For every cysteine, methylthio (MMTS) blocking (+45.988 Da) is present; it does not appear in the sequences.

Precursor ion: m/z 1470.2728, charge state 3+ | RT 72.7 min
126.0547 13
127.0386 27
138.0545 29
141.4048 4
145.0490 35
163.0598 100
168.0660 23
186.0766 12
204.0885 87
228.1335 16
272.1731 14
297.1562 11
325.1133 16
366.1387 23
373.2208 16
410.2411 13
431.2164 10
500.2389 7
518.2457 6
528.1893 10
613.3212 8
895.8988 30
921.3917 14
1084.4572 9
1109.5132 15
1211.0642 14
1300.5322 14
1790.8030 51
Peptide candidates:
1) NLSIPVFFSEYGCNEVTPR, glycosylated (about 2191 Da of glycan, composition uncertain) (strong, 90%)
Precursor neutral mass: 4407.797 Da
Matched peaks:
  204.0885 oxonium HexNAc
  1790.8030 y(15)+
  895.8988 y(15)++
  138.0545 oxonium HexNAc fragment
  366.1387 oxonium HexHexNAc
  168.0660 oxonium HexNAc-2H2O
  373.2208 y(3)+
  228.1335 b(2)+
  1109.5132 Y0++
  1300.5322 y(11)+
  921.3917 y(8)+
  1211.0642 Y1++
  272.1731 y(2)+
  410.2411 b(4)-H2O+
  186.0766 oxonium HexNAc-H2O
  297.1562 b(3)-H2O+
  528.1893 oxonium Hex2HexNAc
  1084.4572 y(9)+

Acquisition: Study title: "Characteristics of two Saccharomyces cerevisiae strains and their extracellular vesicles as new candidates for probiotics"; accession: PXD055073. Sample origin: Saccharomyces cerevisiae. Sample conditions: material: extracellular vesicles. The protease here was trypsin. Acquired on Q Exactive.